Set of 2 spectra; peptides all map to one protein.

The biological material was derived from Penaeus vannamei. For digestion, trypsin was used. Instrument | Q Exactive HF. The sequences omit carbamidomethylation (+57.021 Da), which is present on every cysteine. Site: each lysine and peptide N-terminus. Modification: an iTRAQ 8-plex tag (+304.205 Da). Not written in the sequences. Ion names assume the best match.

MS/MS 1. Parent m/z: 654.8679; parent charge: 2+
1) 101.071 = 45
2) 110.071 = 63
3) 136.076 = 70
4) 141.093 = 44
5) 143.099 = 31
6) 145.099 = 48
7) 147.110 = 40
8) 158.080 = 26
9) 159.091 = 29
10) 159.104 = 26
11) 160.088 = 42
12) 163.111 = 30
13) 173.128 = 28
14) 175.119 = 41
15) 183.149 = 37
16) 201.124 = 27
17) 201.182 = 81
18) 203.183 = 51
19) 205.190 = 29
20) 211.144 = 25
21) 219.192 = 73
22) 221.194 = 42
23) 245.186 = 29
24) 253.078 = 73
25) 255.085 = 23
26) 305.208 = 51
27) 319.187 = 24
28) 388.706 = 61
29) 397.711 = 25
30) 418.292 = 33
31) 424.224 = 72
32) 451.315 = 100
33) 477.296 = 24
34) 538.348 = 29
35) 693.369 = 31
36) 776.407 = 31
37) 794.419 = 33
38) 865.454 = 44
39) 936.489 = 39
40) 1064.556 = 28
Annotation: y2 +LL = 245.186; b2 +TA = 477.296; b4 +SE = 693.369; b5 +T = 794.419; b6 +A = 865.454; b7 +A = 936.489; b8 +Q = 1064.556; b5-H2O = 776.407; imm. Q = 101.071
Matches:
  TASETAAQLL, 0.99

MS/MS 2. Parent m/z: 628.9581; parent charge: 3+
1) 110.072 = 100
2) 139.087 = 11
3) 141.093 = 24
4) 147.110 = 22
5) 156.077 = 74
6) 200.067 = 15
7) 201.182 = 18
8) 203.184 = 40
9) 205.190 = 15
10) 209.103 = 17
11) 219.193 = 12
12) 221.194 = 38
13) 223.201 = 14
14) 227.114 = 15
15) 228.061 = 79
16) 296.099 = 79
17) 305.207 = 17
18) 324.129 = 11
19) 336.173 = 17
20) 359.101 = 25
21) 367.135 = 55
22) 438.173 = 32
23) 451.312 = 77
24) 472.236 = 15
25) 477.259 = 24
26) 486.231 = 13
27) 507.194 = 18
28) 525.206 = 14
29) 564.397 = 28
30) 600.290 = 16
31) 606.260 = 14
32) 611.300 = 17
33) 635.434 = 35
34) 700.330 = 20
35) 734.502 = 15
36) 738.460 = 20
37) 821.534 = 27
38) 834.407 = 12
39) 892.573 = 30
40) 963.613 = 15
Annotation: y1 +H = 156.077; y2 +A = 227.114; b2 +GD = 477.259; b4++ +HG = 336.173; b5 +Y = 834.407; b6++ +H = 486.231; b8++ +LD = 600.290; b10++ +AE = 700.330; y2-H2O = 209.103; imm. H = 110.072
Matches:
  GDHGYHLDAEMQAH, 0.99

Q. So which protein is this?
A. Endoplasmic reticulum transmembrane protein (C7M84_006418, A0A423TF23).

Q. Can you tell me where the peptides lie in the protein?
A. GDHGYHLDAEMQAH (83-96), TASETAAQLL (145-154).

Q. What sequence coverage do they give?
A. The covered part amounts to 24 of 230 residues (10%).